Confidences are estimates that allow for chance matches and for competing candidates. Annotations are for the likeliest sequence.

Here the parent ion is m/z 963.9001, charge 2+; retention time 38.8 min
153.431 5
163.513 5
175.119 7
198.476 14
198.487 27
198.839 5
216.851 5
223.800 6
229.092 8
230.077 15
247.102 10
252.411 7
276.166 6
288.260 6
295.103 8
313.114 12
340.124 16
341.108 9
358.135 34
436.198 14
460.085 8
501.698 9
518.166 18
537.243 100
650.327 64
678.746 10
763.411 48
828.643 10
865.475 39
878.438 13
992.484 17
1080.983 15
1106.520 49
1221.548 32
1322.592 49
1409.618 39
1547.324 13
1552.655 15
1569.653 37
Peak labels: y1 at 175.119, y2 at 276.166, y3 at 436.198, y4 at 537.243, y5 at 650.327, y6 at 763.411, y7 at 878.438, y8 at 992.484, y9 at 1106.520, y10 at 1221.548, y11 at 1322.592, y12 at 1409.618, y13 at 1569.653, b2 at 230.077, b3 at 358.135, b4 at 518.166, b3-H2O at 340.124, b3-NH3 at 341.108, internal-NN at 229.092
Proposed sequence: [Carbamidomethyl]-DGQC[Carbamidomethyl]STDNNDIITC[Carbamidomethyl]TR [0.70]; alternatively something unlisted [0.30]

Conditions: This one is from Schistosoma mansoni. Digestion: trypsin. Measurements were performed with Q Exactive HF as the instrument.